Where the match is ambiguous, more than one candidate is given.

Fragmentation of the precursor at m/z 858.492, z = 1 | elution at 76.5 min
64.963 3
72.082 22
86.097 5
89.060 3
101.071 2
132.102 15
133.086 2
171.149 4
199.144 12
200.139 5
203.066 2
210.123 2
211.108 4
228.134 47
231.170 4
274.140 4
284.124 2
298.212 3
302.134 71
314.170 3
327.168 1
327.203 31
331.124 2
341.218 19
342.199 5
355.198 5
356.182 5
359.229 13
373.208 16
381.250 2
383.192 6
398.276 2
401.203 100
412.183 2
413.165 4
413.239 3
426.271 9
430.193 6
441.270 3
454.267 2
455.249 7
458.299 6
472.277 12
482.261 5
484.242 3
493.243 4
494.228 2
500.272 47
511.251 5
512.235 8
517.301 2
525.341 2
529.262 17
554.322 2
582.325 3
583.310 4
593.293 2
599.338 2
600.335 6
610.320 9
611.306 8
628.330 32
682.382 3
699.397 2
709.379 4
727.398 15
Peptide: SDVVVQVL, 0.99
Modifications: none
Share of listed intensity explained: 81%
Protein's organism: Homo sapiens
Measured neutral mass: 857.485 Da
Order not shown by the fragments: S1-D2
Fragment annotation:
  72.082 V immonium
  86.097 L/I immonium
  101.071 Q immonium
  132.102 y1
  171.149 int. VV-CO
  199.144 int. VV
  200.139 int. VQ-CO
  203.066 b2
  228.134 int. VQ
  231.170 y2
  274.140 a3
  298.212 int. VVV
  302.134 b3
  314.170 int. DVV
  327.203 int. VVQ
  341.218 y3-H2O
  359.229 y3
  373.208 a4
  383.192 b4-H2O
  401.203 b4
  413.239 int. DVVV
  426.271 int. VVVQ
  441.270 y4-NH3
  458.299 y4
  472.277 a5
  482.261 b5-H2O
  500.272 b5
  600.335 a6
  610.320 b6-H2O
  611.306 b6-NH3
  628.330 b6
  727.398 b7

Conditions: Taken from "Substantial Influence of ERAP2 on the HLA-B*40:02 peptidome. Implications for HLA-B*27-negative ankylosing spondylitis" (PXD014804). Organism: Homo sapiens. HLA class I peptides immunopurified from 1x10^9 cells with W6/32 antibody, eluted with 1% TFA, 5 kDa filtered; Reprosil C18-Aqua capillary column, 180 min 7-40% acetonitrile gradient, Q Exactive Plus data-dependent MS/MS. Conditions of this sample: strain: HMy2.C1R transfected with HLA-B*40:02; material: B lymphoblastoid cells; extract: HLA class I-bound peptides (W6/32 immunoaffinity, acid elution). The peptides were not produced by a protease digestion step. Fragmentation by HCD.